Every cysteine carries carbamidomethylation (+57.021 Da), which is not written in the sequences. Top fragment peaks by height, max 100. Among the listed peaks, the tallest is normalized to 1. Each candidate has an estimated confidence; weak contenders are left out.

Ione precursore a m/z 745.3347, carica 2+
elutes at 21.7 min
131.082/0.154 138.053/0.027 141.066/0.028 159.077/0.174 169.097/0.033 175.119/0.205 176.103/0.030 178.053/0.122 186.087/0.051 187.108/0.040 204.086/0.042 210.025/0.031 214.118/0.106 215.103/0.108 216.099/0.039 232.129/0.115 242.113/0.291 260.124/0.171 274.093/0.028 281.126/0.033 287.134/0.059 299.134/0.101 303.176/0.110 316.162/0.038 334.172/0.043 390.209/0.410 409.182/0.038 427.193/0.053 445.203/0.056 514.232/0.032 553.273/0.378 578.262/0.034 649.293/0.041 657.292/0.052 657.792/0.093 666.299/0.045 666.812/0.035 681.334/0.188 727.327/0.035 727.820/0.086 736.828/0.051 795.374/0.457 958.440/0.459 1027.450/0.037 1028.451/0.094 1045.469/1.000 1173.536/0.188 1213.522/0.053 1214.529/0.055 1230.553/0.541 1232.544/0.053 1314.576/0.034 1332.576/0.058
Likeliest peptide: GTTGQSYNQYSQR
Assignment confidence: almost certain
Chemical formula: C61H92N20O24 | Backbone bonds with an ion: 11 of 12 | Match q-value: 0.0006 | Precursor neutral mass: 1488.655 Da | Termini: one end was not made by the enzyme | Residues whose order the peaks leave open: G1-T2
Assigned peaks: 131.082 -> a2+; 141.066 -> b2-H2O+; 159.077 -> b2+; 175.119 -> y1+; 186.087 -> GQ internal; 216.099 -> QS internal; 232.129 -> a3+; 242.113 -> b3-H2O+; 260.124 -> b3+; 287.134 -> TGQ internal; 299.134 -> b4-H2O+; 303.176 -> y2+; 390.209 -> y3+; 427.193 -> b5-H2O+; 445.203 -> b5+; 514.232 -> b6-H2O+; 553.273 -> y4+; 578.262 -> y9-H2O++; 657.292 -> y11-H2O++; 657.792 -> y11-NH3++; 666.299 -> y11++; 681.334 -> y5+; 736.828 -> p-NH3++; 795.374 -> y6+; 958.440 -> y7+; 1027.450 -> y8-H2O+; 1028.451 -> y8-NH3+; 1045.469 -> y8+; 1173.536 -> y9+; 1213.522 -> y10-NH3+; 1214.529 -> y10-NH3+ 13C; 1230.553 -> y10+; 1314.576 -> y11-NH3+

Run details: The sample analysed here came from Homo sapiens. Digest: trypsin. MS/MS fragmentation: HCD.